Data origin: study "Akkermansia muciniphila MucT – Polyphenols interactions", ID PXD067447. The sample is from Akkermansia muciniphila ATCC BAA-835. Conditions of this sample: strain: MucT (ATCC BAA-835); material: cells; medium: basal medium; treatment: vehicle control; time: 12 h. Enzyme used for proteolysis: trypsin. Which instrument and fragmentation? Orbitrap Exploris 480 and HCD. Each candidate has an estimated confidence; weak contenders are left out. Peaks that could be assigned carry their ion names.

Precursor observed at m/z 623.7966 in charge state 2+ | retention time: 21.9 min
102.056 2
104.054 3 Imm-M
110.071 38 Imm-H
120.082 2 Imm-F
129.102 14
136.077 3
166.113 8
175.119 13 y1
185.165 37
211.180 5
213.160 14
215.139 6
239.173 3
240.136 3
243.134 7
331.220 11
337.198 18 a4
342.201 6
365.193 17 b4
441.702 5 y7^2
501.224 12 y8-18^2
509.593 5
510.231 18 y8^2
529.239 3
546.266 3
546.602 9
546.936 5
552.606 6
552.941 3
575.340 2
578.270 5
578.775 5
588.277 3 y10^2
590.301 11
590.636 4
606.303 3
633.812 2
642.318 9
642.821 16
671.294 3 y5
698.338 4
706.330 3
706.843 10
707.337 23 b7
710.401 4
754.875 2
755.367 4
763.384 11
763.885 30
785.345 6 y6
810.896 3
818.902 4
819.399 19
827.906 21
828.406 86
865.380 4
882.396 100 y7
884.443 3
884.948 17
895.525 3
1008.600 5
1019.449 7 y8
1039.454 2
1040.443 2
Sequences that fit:
1. AGVHPNMMSFR	0.99
PTMs: none; Monoisotopic mass: 1245.5747 Da; Matched intensity: 38%; Source protein: Dihydroxy-acid dehydratase (ilvD, B2UR52); Protein's organism: Akkermansia muciniphila; Precursor neutral mass: 1245.579 Da